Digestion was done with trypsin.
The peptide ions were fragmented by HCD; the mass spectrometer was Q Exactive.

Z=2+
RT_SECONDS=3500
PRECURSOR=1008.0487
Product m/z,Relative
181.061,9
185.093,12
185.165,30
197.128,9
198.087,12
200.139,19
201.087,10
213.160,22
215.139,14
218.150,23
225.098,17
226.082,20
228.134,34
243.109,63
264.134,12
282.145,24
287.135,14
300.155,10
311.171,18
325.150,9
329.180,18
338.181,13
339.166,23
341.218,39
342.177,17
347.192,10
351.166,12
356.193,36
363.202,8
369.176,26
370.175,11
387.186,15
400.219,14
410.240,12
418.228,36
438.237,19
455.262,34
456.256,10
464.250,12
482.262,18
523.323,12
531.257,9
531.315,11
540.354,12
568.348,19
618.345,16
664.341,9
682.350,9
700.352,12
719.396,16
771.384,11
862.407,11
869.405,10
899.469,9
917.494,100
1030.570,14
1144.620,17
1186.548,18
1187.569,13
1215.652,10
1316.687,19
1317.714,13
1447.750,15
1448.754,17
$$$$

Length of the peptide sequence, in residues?
The peptide has 19 residues.

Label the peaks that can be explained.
[(218.150, "y2 +AK"), (347.192, "y3 +E"), (418.228, "y4 +A"), (531.315, "y5 +I"), (618.345, "y6 +S"), (719.396, "y7 +T"), (917.494, "y9 +PT"), (1030.570, "y10 +L"), (1144.620, "y11 +N"), (1215.652, "y12 +A"), (1447.750, "y14 +MT"), (213.160, "b2 +LV"), (341.218, "b3 +Q"), (455.262, "b4 +N"), (568.348, "b5 +I"), (200.139, "y2-H2O"), (329.180, "y3-H2O"), (400.219, "y4-H2O"), (438.237, "b4-NH3"), (682.350, "b6-NH3"), (185.165, "a2"), (540.354, "a5"), (201.087, "AE internal"), (228.134, "VQ internal"), (243.109, "QN internal"), (282.145, "PTT-H2O internal"), (287.135, "TAN internal"), (300.155, "PTT internal"), (342.177, "VQN internal"), (356.193, "QNI internal"), (387.186, "PTTS internal"), (1448.754, "y14+i")]

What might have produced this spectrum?
1) LVQNIMTANLPTTSIAEAK (secure)

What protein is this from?
NADH dehydrogenase (LMXM_36_5380, E9ATX3), residues 160 to 178.